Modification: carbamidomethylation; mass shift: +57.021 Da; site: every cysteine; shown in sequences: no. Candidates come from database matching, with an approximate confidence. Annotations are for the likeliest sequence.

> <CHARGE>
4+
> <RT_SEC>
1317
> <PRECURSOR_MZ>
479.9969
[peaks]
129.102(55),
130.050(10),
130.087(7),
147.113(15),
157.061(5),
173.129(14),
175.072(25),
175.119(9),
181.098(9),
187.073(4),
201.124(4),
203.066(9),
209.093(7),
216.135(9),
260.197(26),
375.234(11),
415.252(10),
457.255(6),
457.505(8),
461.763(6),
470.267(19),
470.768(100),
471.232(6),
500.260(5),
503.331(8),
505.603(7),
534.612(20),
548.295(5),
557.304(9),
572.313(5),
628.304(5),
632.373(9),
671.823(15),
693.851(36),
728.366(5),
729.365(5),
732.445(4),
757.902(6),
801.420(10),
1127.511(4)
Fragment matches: 129.102 = y1-H2O; 130.087 = y1-NH3; 147.113 = y1; 175.072 = a2; 203.066 = b2; 260.197 = y2; 500.260 = y8-NH3²⁺; 505.603 = y13³⁺; 534.612 = y14³⁺; 548.295 = y9-H2O²⁺; 557.304 = y9²⁺; 572.313 = y15³⁺; 693.851 = y12²⁺; 757.902 = y13²⁺; 801.420 = y14²⁺
Proposed peptides:
#1 DSISKGESPQRNKDDLK [90%]
Elemental formula: C78H133N25O31
Theoretical neutral mass: 1915.9599 Da
Intensity explained: 45%
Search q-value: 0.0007
Organism: Trichoplusia ni
Observed mass: 1915.958 Da
Residues the ladder does not order: D1-S2, G6-S8, P9-D15

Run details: The sample material stems from Trichoplusia ni. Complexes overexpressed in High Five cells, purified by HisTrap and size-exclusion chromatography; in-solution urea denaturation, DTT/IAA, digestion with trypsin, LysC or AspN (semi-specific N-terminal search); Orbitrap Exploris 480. Proteins were subjected to digestion with Asp-N. Acquired on Orbitrap Exploris 480 with HCD.